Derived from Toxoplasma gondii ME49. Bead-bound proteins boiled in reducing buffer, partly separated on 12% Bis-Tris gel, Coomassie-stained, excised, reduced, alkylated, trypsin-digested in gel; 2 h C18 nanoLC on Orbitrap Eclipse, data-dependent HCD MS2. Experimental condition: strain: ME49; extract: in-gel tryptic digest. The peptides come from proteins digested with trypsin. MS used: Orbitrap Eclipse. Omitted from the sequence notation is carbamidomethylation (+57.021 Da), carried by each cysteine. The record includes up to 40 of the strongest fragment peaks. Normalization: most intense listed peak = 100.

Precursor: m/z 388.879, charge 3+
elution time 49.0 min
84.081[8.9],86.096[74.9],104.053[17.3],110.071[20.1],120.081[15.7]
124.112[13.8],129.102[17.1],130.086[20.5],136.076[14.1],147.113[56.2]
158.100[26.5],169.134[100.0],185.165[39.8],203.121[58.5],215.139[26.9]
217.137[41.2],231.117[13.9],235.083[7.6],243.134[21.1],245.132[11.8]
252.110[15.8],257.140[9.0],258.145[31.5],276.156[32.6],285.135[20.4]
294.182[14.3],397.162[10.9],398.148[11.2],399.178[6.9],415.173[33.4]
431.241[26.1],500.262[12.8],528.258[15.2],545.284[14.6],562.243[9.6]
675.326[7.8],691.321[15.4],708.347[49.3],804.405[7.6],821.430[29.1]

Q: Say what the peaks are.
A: 84.08 (Imm-K-17) | 86.10 (Imm-L/I) | 104.05 (Imm-M) | 110.07 (Imm-H) | 120.08 (Imm-F) | 129.10 (y1-18) | 130.09 (y1-17) | 136.08 (Imm-Y) | 147.11 (y1) | 203.12 (int. MV-28) | 217.14 (a2) | 231.12 (int. MV) | 245.13 (b2) | 252.11 (int. NH) | 257.14 (int. HF-28) | 285.14 (int. HF) | 294.18 (y2) | 399.18 (int. NHF) | 415.17 (int. YNH) | 431.24 (y3) | 528.26 (y4-17) | 545.28 (y4) | 562.24 (int. YNHF) | 691.32 (y5-17) | 708.35 (y5) | 804.41 (y6-17) | 821.43 (y6)

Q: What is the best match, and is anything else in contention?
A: LMVIYNHFK
Confidence: 99%

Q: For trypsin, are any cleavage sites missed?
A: Missed sites: 0.

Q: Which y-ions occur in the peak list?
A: y1, y2, y3, y4, y5 and y6.